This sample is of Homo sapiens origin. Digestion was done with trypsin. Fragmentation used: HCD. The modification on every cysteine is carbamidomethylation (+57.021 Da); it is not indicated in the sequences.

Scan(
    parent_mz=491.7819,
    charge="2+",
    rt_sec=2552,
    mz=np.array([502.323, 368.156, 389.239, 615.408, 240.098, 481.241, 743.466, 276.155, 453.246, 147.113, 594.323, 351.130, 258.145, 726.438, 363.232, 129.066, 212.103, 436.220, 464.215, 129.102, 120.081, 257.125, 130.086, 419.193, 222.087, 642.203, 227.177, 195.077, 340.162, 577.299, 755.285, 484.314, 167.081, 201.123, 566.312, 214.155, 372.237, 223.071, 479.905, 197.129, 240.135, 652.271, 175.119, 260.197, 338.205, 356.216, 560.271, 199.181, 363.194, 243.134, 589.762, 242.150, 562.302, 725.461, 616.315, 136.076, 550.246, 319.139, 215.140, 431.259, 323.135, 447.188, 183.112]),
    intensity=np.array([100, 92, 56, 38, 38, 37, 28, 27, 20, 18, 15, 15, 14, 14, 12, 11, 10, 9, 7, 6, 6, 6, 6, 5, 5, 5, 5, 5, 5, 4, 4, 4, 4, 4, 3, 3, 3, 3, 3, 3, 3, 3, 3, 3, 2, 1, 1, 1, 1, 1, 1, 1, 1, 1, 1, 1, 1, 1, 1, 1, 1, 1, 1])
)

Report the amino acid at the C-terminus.
Lysine, written K.

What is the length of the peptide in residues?
Residues: 8.

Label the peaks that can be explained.
y1 (147.113) | y2 (276.155) | y3 (389.239) | y4 (502.323) | y5 (615.408) | y6 (743.466) | y6 2+ (372.237) | b2 (240.098) | b3 (368.156) | b4 (481.241) | b5 (594.323) | y1-H2O (129.102) | y1-NH3 (130.086) | y2-H2O (258.145) | y4-H2O (484.314) | y6-H2O (725.461) | y6-NH3 (726.438) | y6-H2O 2+ (363.232) | b2-H2O (222.087) | b2-NH3 (223.071) | b3-NH3 (351.130) | b4-NH3 (464.215) | b5-NH3 (577.299) | a2 (212.103) | a3 (340.162) | a4 (453.246) | IL-CO internal (199.181) | QI-CO internal (214.155) | LE-CO internal (215.140) | IL internal (227.177) | QI internal (242.150) | LE internal (243.134) | QQ internal (257.125) | LLE-H2O internal (338.205) | LLE internal (356.216)

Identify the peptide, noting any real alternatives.
(pyro)-QQQILLEK (0.99)